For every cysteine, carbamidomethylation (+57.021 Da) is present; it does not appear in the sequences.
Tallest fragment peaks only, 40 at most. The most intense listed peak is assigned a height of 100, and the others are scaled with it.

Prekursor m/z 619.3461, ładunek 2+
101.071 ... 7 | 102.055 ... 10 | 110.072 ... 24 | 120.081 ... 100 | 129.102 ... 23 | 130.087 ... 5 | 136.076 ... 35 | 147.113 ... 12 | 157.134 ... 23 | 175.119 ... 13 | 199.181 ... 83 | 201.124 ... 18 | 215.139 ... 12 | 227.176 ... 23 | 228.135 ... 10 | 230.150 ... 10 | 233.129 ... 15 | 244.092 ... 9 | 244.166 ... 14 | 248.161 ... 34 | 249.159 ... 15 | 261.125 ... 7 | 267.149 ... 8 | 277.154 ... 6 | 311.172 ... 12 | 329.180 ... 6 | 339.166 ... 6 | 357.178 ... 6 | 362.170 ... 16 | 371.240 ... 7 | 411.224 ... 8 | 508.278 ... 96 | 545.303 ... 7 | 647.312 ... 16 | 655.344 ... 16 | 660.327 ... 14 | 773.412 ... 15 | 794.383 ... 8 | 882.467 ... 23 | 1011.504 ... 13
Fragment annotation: immonium E at 102.055, immonium F at 120.081, y1-H2O at 129.102, y1-NH3 at 130.087, immonium Y at 136.076, y1 at 147.113, a2 at 199.181, b2 at 227.176, internal-GGL at 228.135, y2-H2O at 230.150, internal-PY-CO at 233.129, internal-EGG at 244.092, y2 at 248.161, internal-PY at 261.125, internal-LEGG at 357.178, internal-PYT at 362.170, y3 at 411.224, y4 at 508.278, y5 at 655.344, y8 at 882.467
What it could be:
#1 LLEGGLFPYTK, probability 0.99
Formula: C60H92N12O16
Calculated monoisotopic mass: 1236.6754 Da
Intensity explained: 69%
Cleavages seen: 7 of 10
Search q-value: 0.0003
Protein match: Anaerobic ribonucleoside triphosphate reductase (nrdD, S6A8W9)
Protein positions: 484-494
Neutral mass: 1236.678 Da
Order not fixed by the main ion series: G4-L6

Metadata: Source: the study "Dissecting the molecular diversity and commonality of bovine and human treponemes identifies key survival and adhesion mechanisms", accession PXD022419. Sample conditions: organism: Treponema pedis; material: cell pellet. The enzyme used for digestion was trypsin. The mass spectrometer used for acquisition was Q Exactive.